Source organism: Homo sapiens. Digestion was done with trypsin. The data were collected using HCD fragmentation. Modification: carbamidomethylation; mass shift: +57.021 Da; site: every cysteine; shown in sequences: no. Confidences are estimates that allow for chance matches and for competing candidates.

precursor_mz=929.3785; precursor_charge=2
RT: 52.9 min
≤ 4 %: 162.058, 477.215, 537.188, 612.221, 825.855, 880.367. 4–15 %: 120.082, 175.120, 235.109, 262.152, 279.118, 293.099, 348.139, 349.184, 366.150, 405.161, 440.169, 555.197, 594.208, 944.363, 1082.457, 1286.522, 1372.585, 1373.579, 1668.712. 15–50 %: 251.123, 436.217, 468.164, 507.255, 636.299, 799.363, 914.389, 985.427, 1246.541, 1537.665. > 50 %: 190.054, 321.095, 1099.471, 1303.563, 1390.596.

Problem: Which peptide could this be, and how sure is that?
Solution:
* [+42.0106]-M[+15.9949]MFSGFNADYEASSSR (high)

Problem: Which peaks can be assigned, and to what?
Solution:
mz,ion
120.082,imm(F)
162.058,a1
175.120,y1
190.054,b1
235.109,int(FS)
251.123,int(MF-CO)
262.152,y2
279.118,int(MF)
293.099,a2
321.095,b2
348.139,int(MFS-H2O)
349.184,y3
366.150,int(MFS)
436.217,y4
440.169,a3
468.164,b3
507.255,y5
537.188,b4-H2O
555.197,b4
594.208,b5-H2O
612.221,b5
636.299,y6
799.363,y7
825.855,y15-H2O(2+)
880.367,b8-CH4SO
914.389,y8
944.363,b8
985.427,y9
1099.471,y10
1246.541,y11
1303.563,y12
1372.585,y13-H2O
1373.579,y13-NH3
1390.596,y13
1537.665,y14
1668.712,y15

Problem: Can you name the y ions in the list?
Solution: y1, y2, y3, y4, y5, y6, y7, y8, y9, y10, y11, y12, y13, y14 and y15.

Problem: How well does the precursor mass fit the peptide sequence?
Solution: Using the theoretical m/z of 929.3746, one obtains an error of +4.2 ppm.